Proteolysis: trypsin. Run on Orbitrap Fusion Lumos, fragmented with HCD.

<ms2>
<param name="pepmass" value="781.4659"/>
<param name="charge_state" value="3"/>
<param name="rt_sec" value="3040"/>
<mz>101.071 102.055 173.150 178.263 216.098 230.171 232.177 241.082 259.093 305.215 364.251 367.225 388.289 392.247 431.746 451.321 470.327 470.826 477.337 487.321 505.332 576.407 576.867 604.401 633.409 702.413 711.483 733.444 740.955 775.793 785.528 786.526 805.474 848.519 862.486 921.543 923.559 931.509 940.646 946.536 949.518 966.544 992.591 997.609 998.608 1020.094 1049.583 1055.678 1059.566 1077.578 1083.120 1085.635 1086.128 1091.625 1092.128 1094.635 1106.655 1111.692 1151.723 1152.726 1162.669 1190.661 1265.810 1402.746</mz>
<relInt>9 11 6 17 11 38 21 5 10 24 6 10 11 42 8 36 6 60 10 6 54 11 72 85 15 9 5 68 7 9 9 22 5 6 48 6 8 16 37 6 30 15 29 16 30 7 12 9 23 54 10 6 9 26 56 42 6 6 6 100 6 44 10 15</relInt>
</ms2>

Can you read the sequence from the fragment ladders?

In neutral form, the 3+ precursor at m/z 781.4659 has a mass of 2341.376 Da.

y series, read from the C-terminus, starting from water plus a proton (19.018):
y1 451.321: +432.303 = K(+304.21)
y3 940.646: +489.325 = a gap that fits G + K(+304.21) (order open)
y4 1055.678: +115.032 = D
y5 1152.726: +97.048 = P
y6 1265.810: +113.084 = L/I
What is left from the last y ion to MH+: 1076.57 = a gap that this step does not resolve

b ladder, starting at 1.007 for a proton, read from the N-terminus:
b1 392.247: +391.240 = S with the terminal +304.21
b2 505.332: +113.085 = L/I
b3 604.401: +99.069 = V
b4 733.444: +129.043 = E
b5 862.486: +129.042 = E
b6 949.518: +87.032 = S
b7 1077.578: +128.060 = Q
b8 1190.661: +113.083 = L/I
b10 1402.746: +212.085 = a gap that fits D + P (order open)
MH+ - H2O - last b ion: 921.63 = a gap that this step does not resolve

Putting the steps together: [TMTpro]-SLVEESQLPD{489.325}K[TMTpro]. This is not a full sequence. Read L as L or I.

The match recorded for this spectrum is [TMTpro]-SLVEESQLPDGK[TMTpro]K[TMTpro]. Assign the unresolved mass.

The gap of 489.325 is GK[TMTpro], calculated 489.324.
The whole peptide comes to 2341.367 Da, against 2341.376 measured.

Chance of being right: 99%
Ions assigned:
101.071,imm(Q)
102.055,imm(E)
216.098,internal SQ
241.082,internal EE-H2O
259.093,internal EE
305.215,tag ion
364.251,a1
392.247,b1
451.321,y1
470.826,y3^2
477.337,a2
487.321,b2-H2O
505.332,b2
576.407,a3
576.867,y5^2
604.401,b3
633.409,y6^2
702.413,internal PDGK[TMTpro]
733.444,b4
740.955,y8^2
775.793,parent-NH3^3
805.474,y9^2
862.486,b5
931.509,b6-H2O
940.646,y3
946.536,b12^2
949.518,b6
1049.583,a7
1055.678,y4
1059.566,b7-H2O
1077.578,b7
1152.726,y5
1162.669,a8
1190.661,b8
1265.810,y6
1402.746,b10